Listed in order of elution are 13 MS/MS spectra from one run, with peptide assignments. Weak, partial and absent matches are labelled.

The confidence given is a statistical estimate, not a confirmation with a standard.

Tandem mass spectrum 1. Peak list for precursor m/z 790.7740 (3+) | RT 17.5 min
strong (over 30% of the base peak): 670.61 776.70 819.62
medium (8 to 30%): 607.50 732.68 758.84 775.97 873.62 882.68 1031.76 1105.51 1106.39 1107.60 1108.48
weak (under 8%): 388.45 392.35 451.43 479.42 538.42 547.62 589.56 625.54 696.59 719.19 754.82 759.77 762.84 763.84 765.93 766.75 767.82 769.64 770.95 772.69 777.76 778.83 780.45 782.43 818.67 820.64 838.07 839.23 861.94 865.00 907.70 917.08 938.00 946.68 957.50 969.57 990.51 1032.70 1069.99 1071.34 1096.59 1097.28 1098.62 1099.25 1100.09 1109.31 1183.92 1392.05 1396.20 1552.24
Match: [TMTpro]-SSQPDPDK[TMTpro]NPASSK[TMTpro] (0.99)
Fragment matches: y9++ = 776.70, b5 = 819.62, y7++ = 670.61, b7 = 1031.76, y11++ = 882.68, b3 = 607.50, b8++ = 732.68, b11++ or y11-H2O++ = 873.62, b5 isotope = 820.64, y6 = 907.70, y2 = 538.42, y3 = 625.54, b12++ = 917.08, b2 = 479.42, y4 = 696.59, b7 isotope = 1032.70, b3-H2O = 589.56, y12++ = 946.68, b10++ = 838.07, b1 = 392.35

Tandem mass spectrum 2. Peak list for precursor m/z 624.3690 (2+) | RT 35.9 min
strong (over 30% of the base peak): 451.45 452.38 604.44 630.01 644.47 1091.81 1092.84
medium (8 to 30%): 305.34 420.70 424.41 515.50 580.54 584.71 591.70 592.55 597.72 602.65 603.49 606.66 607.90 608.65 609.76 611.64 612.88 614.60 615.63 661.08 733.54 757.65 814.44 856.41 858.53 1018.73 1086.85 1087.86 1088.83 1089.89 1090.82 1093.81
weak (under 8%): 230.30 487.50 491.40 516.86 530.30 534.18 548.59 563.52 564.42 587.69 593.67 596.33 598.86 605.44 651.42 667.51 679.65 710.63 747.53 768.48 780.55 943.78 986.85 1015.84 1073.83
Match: [TMTpro]-PLELTQSR (0.90)
Fragment matches: b3 = 644.47, y5 = 604.44, precursor-H2O++ = 615.63, b5 = 858.53, b4 = 757.65, y6 = 733.54, b2 = 515.50, y5 isotope = 605.44, a2 = 487.50, b6 = 986.85, y4 = 491.40, b7 = 1073.83

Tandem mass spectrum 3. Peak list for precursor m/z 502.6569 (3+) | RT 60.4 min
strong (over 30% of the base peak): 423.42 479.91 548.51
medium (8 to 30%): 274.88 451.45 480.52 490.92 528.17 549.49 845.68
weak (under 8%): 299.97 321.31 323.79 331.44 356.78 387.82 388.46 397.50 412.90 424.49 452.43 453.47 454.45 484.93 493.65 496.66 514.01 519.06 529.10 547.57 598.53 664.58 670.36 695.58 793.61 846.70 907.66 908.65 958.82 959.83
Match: [TMTpro]-EVIQALPK[TMTpro] (0.90)
Fragment matches: b6++ = 479.91, y2 = 548.51, b5++ = 423.42, y2++ = 274.88, y7-H2O++ or b7++ = 528.17, y1 = 451.45, y2 isotope = 549.49, b5 = 845.68, b6 = 958.82, b4++ = 387.82, b5 isotope = 846.70, b6 isotope = 959.83

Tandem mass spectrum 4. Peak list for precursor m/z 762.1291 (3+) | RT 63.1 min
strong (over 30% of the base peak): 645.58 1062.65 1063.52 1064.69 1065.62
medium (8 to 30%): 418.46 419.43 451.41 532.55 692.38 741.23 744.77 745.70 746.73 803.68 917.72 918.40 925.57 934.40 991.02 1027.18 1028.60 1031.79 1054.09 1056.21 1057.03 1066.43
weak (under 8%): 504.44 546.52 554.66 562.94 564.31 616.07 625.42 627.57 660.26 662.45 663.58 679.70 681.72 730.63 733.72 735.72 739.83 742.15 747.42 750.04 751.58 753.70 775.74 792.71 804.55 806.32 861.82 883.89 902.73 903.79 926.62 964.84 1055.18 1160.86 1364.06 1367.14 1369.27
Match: [TMTpro]-LQQEVEEQLK[TMTpro]K[TMTpro] (0.99)
Fragment matches: y1 = 451.41, b4 = 803.68, y10++ = 934.40, y6++ = 692.38, b10++ = 917.72, b6 = 1031.79, b1 = 418.46, y5++ = 627.57, y2 = 883.89, b2 = 546.52, y8++ = 806.32, b5 = 902.73, b4 isotope = 804.55, b7 = 1160.86

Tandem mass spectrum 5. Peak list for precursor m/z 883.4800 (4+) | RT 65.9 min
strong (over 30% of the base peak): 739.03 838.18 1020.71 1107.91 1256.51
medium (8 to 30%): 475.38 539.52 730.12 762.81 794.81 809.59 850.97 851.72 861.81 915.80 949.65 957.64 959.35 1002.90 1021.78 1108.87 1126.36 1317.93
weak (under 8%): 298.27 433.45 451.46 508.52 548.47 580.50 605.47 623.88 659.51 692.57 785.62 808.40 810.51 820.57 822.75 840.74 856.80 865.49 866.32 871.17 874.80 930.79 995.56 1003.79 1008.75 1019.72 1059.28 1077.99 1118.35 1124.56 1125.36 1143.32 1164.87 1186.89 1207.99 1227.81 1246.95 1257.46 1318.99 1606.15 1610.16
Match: [TMTpro]-QDGSQEAPEAPLSSELEPFHPK[TMTpro]PK[TMTpro] (0.99)
Fragment matches: y14++ = 1107.91, y17+++ = 838.18, b7 = 1020.71, y17++ = 1256.51, y14+++ = 739.03, y7++ = 730.12, y12++ = 1002.90, b14++ = 851.72, y11++ = 959.35, b10 = 1317.93, y4++ = 539.52, y18+++ = 861.81, b6++ = 475.38, y8++ = 794.81, b6 = 949.65, b7 isotope = 1021.78, y15+++ = 762.81, y10++ or b15++ = 915.80, b4 = 692.57, y13++ = 1059.28, b3 = 605.47, y4 = 1077.99, y15++ = 1143.32, b20++ = 1227.81, b10 isotope = 1318.99, y16++ = 1207.99, y1 = 451.46, b5 = 820.57

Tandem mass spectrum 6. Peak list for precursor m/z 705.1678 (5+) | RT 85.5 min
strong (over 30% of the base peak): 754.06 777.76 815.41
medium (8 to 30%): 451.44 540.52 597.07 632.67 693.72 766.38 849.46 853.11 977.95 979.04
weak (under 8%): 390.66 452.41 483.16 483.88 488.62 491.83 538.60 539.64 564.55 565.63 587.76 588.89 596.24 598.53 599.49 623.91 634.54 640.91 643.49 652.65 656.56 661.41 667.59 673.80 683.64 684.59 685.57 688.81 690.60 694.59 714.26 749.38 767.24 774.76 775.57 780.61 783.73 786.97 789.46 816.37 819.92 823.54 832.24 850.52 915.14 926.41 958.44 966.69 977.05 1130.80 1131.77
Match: [TMTpro]-FSLQGELLAPDVDLPTHLGLHHHGEEAER (0.80)
Fragment matches: y20+++ = 754.06, y21+++ = 777.76, y22+++ = 815.41, b7++ = 540.52, b8++ = 597.07, b9++ = 632.67, y23+++ = 853.11, b6 = 966.69, b4 = 780.61, b3 = 652.65, b3-H2O = 634.54

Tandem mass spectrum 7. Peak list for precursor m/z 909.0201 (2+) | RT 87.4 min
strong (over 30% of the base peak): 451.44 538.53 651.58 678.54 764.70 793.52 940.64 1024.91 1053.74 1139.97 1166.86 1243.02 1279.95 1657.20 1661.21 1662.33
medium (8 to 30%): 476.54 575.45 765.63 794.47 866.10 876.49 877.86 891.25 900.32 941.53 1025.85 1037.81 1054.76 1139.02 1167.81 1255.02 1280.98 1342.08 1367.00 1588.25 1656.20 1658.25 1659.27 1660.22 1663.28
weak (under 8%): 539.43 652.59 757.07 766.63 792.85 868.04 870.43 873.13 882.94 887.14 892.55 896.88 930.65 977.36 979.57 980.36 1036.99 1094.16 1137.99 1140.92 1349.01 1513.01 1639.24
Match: [TMTpro]-GNSDDFILISK[TMTpro] (0.99)
Fragment matches: y2 = 538.53, b5 = 793.52, b8 = 1166.86, b9 = 1279.95, b7 = 1053.74, y6 = 1024.91, y4 = 764.70, y3 = 651.58, b6 = 940.64, b4 = 678.54, y7 = 1139.97, y1 = 451.44, precursor-H2O++ = 900.32, y5 = 877.86, b10 = 1367.00, y6 isotope = 1025.85, b9 isotope = 1280.98, y4 isotope = 765.63, b5 isotope = 794.47, b7 isotope = 1054.76, b8 isotope = 1167.81, b6 isotope = 941.53, y9 = 1342.08, y8 = 1255.02, b2 = 476.54, b10-H2O = 1349.01, y7 isotope = 1140.92, y3 isotope = 652.59, y2 isotope = 539.43

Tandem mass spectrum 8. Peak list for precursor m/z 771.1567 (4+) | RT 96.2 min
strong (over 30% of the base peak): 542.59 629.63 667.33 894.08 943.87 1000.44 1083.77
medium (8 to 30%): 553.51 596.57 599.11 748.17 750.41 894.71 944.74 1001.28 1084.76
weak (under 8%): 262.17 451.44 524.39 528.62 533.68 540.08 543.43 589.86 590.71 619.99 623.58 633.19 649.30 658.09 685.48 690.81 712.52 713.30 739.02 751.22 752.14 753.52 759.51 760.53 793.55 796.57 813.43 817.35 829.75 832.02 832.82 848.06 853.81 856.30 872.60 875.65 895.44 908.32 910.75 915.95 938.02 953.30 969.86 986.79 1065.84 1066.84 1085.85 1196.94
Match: [TMTpro]-IIDK[TMTpro]EGDDYEVIPNSNFYVSR (0.99)
Fragment matches: b11++ = 943.87, b12++ = 1000.44, y9 = 1083.77, y9++ = 542.59, b10++ = 894.08, y9 isotope = 1084.76, b8++ = 748.17, y10++ = 599.11, y4 = 524.39, y2 = 262.17, y7 = 872.60

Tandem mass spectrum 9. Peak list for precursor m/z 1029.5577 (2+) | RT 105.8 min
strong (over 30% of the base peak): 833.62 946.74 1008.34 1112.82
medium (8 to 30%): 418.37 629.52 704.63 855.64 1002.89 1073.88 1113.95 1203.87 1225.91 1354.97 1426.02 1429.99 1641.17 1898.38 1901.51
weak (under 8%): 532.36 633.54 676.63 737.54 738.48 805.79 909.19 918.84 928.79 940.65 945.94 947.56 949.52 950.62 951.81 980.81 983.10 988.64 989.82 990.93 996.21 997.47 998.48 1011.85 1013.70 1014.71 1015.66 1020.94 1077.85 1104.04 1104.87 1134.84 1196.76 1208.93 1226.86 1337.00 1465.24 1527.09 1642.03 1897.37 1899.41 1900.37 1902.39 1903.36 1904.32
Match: [TMTpro]-LNTAEIPC[Carbamidomethyl]PEPIMLR (0.99)
Fragment matches: y9 = 1112.82, b6 = 946.74, b5 = 833.62, y10 = 1225.91, y5 = 629.52, y9 isotope = 1113.95, y11 = 1354.97, y14 = 1641.17, b10 = 1429.99, b8 = 1203.87, y12 = 1426.02, y7 = 855.64, b1 = 418.37, b4 = 704.63, a5 = 805.79, b6 isotope = 947.56, y10-NH3 = 1208.93, precursor-H2O++ = 1020.94, a6 = 918.84, b3 = 633.54, y10 isotope = 1226.86, y14 isotope = 1642.03, b6-H2O = 928.79, a4 = 676.63, y11-H2O = 1337.00

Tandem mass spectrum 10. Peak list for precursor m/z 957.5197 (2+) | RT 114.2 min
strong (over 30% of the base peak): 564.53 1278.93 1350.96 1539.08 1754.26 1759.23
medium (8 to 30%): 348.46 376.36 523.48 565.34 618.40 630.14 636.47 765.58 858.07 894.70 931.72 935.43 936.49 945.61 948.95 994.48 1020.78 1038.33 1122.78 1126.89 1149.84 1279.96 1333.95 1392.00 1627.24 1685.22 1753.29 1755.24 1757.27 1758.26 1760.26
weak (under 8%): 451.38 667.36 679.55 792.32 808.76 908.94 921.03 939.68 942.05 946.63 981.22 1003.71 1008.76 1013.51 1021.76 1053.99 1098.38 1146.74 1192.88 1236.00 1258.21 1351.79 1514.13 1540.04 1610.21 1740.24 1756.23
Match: [TMTpro]-AFLEENNLDYIIR (0.99)
Fragment matches: y4 = 564.53, b9 = 1350.96, y12 = 1539.08, y10 = 1278.93, b3 = 636.47, y9 = 1149.84, b2 = 523.48, b1 = 376.36, y8 = 1020.78, precursor-H2O++ = 948.95, y11 = 1392.00, b4 = 765.58, b11 = 1627.24, b5 = 894.70, b9-NH3 = 1333.95, y4 isotope = 565.34, y10 isotope = 1279.96, b7 = 1122.78, a1 = 348.46, b9 isotope = 1351.79, b11-NH3 = 1610.21, b8 = 1236.00, y12 isotope = 1540.04, b12 = 1740.24, b6 = 1008.76, b10 = 1514.13, y8-NH3 = 1003.71, y5 = 679.55, y8 isotope = 1021.76

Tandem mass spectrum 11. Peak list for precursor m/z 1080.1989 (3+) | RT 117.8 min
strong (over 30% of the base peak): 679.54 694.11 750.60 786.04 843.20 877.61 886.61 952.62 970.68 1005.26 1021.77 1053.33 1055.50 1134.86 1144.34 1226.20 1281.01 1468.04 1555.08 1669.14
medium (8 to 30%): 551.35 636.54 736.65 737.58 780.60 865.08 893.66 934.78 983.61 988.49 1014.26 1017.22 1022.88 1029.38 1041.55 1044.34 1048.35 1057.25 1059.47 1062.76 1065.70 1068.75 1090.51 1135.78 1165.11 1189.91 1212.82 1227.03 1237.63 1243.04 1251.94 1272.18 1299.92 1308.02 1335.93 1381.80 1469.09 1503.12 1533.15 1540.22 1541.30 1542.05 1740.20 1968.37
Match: [TMTpro]-GDSDTLGALHDLANSPASFLSQSVSSSDR (0.99)
Fragment matches: y14 = 1468.04, b12++ = 750.60, b11++ = 694.11, b14++ = 843.20, b15++ = 886.61, b13++ = 786.04, b9 = 1134.86, y16 = 1669.14, y25++ = 1281.01, y20++ = 1053.33, b4 = 679.54, y9 = 952.62, y15 = 1555.08, b8 = 1021.77, b17++ = 970.68, b20++ = 1144.34, b18-H2O++ = 1005.26, y12 = 1299.92, b28++ = 1533.15, b18++ = 1014.26, b22++ = 1251.94, y17 = 1740.20, y7 = 737.58, b24-H2O++ = 1335.93, y5 = 551.35, y10 = 1065.70, b22-H2O++ = 1243.04, y27++ = 1381.80, y11 = 1212.82, b10++ = 636.54, y20-H2O++ = 1044.34, y14 isotope = 1469.09, b6 = 893.66, b8 isotope = 1022.88, y19 = 1968.37, b5 = 780.60, b9 isotope = 1135.78

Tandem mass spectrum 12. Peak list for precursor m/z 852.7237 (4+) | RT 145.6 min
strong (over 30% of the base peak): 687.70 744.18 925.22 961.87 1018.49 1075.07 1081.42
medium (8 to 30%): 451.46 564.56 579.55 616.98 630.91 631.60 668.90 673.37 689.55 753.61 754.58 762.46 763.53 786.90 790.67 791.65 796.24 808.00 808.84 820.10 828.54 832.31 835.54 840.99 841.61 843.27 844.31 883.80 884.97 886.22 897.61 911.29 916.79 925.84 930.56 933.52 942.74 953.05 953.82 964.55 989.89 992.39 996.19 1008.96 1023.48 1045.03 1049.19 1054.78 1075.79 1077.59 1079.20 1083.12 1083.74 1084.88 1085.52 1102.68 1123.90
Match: [TMTpro]-VDAYIQEHLLQISEEEEFLK[TMTpro]LPR (0.90)
Fragment matches: y14++ = 1018.49, b9++ = 687.70, y15++ = 1075.07, y13++ = 961.87, b10++ = 744.18, y12++ = 897.61, b11++ = 808.00, b8++ = 630.91, y5 = 930.56, y11++ = 840.99, y6 = 1077.59

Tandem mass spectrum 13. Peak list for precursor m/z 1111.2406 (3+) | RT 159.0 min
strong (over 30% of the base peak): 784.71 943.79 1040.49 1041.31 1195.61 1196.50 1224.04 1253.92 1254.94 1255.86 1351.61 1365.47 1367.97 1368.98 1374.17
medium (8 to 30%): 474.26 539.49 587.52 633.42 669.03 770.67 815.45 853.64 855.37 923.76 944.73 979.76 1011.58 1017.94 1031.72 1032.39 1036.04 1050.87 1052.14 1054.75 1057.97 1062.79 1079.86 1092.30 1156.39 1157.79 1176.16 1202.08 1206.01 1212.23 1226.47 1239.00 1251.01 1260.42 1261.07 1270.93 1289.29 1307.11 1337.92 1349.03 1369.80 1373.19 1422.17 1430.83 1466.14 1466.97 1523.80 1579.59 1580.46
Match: [TMTpro]-SFPDTGSLNLELEEQNPNVQDILGELR (0.90)
Fragment matches: b16++ = 1040.49, y11 = 1253.92, y11 isotope = 1254.94, b9 = 1224.04, y8 = 943.79, y12 = 1367.97, y12 isotope = 1368.98, y7 = 815.45, y24++ = 1349.03, y21++ = 1212.23, b11 = 1466.14, b26++ = 1579.59, y8 isotope = 944.73, b2 = 539.49, b11 isotope = 1466.97, y5 = 587.52, y4 = 474.26, b17-H2O++ = 1079.86

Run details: The sample under study is from Homo sapiens. The study maps protein targets of stereochemically defined, alkyne-tagged tryptoline acrylamide electrophiles (stereoprobes) in human cancer cells. It combines protein-directed and cysteine-directed activity-based protein profiling of compound-treated cells. Each run appears to combine several compound treatments in one multiplexed sample. The sample: strain: Ramos; material: cells. Protease: trypsin. Fragmentation method: CID. The fragment scans are low resolution (about ±0.5 m/z).